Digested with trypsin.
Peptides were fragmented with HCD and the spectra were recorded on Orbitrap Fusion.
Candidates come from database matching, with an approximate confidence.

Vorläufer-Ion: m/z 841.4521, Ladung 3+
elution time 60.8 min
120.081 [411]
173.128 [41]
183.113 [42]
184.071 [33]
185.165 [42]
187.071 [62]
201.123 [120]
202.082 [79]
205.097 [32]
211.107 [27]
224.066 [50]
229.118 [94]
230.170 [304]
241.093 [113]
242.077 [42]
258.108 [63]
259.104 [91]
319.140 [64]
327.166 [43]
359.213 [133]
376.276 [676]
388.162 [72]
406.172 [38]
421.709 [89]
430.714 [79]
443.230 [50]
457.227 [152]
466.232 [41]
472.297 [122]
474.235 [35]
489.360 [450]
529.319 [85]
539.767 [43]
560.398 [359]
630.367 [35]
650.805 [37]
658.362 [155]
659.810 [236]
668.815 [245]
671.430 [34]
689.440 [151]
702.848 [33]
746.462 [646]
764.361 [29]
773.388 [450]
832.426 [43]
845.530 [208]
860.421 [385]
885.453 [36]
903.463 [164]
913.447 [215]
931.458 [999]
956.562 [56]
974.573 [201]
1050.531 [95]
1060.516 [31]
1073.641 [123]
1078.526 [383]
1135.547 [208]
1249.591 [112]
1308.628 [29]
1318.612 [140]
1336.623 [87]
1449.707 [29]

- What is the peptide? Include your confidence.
  [+229.1629]-ELGEDSAFGNSLVEVGEALK[+229.1629] - 99%

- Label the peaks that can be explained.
  120.081 F immonium, 173.128 internal-SL-CO, 183.113 internal-SL-H2O, 184.071 internal-NS-H2O, 187.071 internal-GE, 201.123 internal-SL, 202.082 internal-NS, 205.097 internal-FG, 211.107 internal-VE-H2O, 229.118 internal-VE, 230.170 tag ion, 241.093 internal-GNS-H2O, 258.108 internal-GEA, 259.104 internal-GNS, 319.140 internal-FGN, 359.213 b1, 376.276 y1, 406.172 internal-FGNS, 472.297 b2, 489.360 y2, 529.319 b3, 560.398 y3, 630.367 a4, 658.362 b4, 671.430 y4-H2O, 689.440 y4, 746.462 y5, 773.388 b5, 832.426 a6, 845.530 y6, 860.421 b6, 903.463 a7, 913.447 b7-H2O, 931.458 b7, 956.562 y7-H2O, 974.573 y7, 1050.531 a8, 1060.516 b8-H2O, 1073.641 y8, 1078.526 b8, 1135.547 b9, 1249.591 b10, 1308.628 a11, 1318.612 b11-H2O, 1336.623 b11, 1449.707 b12

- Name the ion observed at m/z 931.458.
  m/z 931.458 is assigned as b7, that is, the first 7 residues (ELGEDSA), charge 1+.

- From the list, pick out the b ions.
  b1, b2, b3, b4, b5, b6, b7, b8, b9, b10, b11 and b12.